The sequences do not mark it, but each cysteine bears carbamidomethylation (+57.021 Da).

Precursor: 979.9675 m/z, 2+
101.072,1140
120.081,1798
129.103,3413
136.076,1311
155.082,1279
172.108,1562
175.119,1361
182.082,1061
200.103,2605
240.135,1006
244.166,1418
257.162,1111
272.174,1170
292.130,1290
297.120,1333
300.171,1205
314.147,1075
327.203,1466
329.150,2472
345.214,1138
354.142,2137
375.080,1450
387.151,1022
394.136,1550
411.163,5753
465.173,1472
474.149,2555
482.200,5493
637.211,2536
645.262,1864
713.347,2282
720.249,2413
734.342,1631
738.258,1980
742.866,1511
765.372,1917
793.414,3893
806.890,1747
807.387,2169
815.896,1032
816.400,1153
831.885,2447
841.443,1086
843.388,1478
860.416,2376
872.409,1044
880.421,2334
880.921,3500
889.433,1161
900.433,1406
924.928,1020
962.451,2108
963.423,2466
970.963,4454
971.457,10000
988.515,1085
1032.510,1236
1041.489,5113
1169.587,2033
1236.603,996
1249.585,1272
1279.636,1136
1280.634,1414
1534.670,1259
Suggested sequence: QANGGAYQKPTKQEEFY - 0.90
Modified residues: none; Chemical formula: C87H127N23O29; Calculated mass: 1957.9170 Da; Error: +1.8 ppm; Order taken from the database: Q1-A2, G4-Q8, P10-T11, K12-E15
Peaks accounted for:
101.072,1140 = a1
120.081,1798 = immonium F
129.103,3413 = unassigned
136.076,1311 = immonium Y
155.082,1279 = unassigned
172.108,1562 = a2
175.119,1361 = unassigned
182.082,1061 = y1
200.103,2605 = b2
240.135,1006 = unassigned
244.166,1418 = unassigned
257.162,1111 = internal QK
272.174,1170 = unassigned
292.130,1290 = internal YQ
297.120,1333 = b3-NH3
300.171,1205 = unassigned
314.147,1075 = b3
327.203,1466 = internal KPT
329.150,2472 = y2
345.214,1138 = unassigned
354.142,2137 = b4-NH3
375.080,1450 = unassigned
387.151,1022 = internal QEE
394.136,1550 = unassigned
411.163,5753 = b5-NH3
465.173,1472 = unassigned
474.149,2555 = unassigned
482.200,5493 = b6-NH3
637.211,2536 = unassigned
645.262,1864 = b7-NH3
713.347,2282 = internal PTKQEE
720.249,2413 = unassigned
734.342,1631 = unassigned
738.258,1980 = unassigned
742.866,1511 = b14-NH3(2+)
765.372,1917 = unassigned
793.414,3893 = unassigned
806.890,1747 = b15-H2O(2+)
807.387,2169 = b15-NH3(2+)
815.896,1032 = b15(2+)
816.400,1153 = b15(2+) isotope
831.885,2447 = unassigned
841.443,1086 = unassigned
843.388,1478 = y6
860.416,2376 = unassigned
872.409,1044 = unassigned
880.421,2334 = y15(2+)
880.921,3500 = b16-NH3(2+)
889.433,1161 = b16(2+)
900.433,1406 = b9-H2O
924.928,1020 = unassigned
962.451,2108 = unassigned
963.423,2466 = unassigned
970.963,4454 = prec-H2O(2+)
971.457,10000 = prec-NH3(2+)
988.515,1085 = unassigned
1032.510,1236 = unassigned
1041.489,5113 = y8
1169.587,2033 = y9
1236.603,996 = unassigned
1249.585,1272 = unassigned
1279.636,1136 = y10-H2O
1280.634,1414 = y10-H2O isotope
1534.670,1259 = unassigned

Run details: Taxon: Homo sapiens. Conditions of this sample: material: bladder tissue; method: LC-MS/MS, Q Exactive HF. Fragmentation was done with HCD.